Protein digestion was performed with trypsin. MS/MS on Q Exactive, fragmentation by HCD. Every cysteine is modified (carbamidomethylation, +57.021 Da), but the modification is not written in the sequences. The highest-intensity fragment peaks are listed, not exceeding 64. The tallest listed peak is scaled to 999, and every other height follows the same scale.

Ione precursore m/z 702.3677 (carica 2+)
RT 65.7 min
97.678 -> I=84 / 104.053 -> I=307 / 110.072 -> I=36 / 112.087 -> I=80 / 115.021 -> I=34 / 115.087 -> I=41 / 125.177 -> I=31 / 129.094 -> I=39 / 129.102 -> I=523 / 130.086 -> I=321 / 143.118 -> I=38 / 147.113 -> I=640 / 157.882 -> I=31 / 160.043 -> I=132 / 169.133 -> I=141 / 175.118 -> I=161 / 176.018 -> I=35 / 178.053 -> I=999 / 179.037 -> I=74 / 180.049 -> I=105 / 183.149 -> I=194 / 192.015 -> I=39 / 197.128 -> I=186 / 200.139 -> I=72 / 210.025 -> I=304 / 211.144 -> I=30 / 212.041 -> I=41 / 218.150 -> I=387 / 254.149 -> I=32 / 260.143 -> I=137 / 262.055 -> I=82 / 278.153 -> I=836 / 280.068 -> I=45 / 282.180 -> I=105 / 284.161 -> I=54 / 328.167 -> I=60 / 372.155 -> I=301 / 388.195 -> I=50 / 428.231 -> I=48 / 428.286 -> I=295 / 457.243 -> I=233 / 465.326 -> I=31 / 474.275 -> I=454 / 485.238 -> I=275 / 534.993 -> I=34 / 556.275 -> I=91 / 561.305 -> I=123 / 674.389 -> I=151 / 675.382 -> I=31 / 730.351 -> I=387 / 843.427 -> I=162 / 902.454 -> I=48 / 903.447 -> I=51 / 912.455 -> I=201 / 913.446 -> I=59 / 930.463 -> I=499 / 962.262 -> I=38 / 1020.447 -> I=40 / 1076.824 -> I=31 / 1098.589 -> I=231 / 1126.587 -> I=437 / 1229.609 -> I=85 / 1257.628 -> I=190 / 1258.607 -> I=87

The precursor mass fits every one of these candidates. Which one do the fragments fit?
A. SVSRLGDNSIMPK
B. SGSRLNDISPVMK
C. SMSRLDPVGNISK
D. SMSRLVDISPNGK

Option B. Matched fragment ions of the b and y series: 2 for A, 12 for B, 2 for C and 2 for D.

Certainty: 99%
Marked peaks: 147.113 (y1), 278.153 (y2), 474.275 (y4), 561.305 (y5), 674.389 (y6), 903.447 (y8), 388.195 (b4), 730.351 (b7), 843.427 (b8), 930.463 (b9), 1126.587 (b11), 1257.628 (b12), 129.102 (y1-H2O), 130.086 (y1-NH3), 260.143 (y2-H2O), 457.243 (y4-NH3), 912.455 (b9-H2O), 913.446 (b9-NH3), 1098.589 (a11), 169.133 (int(PV-CO)), 197.128 (int(PV)), 284.161 (int(SPV)), 328.167 (int(PVM)), 104.053 (imm M), 112.087 (imm R-NH3)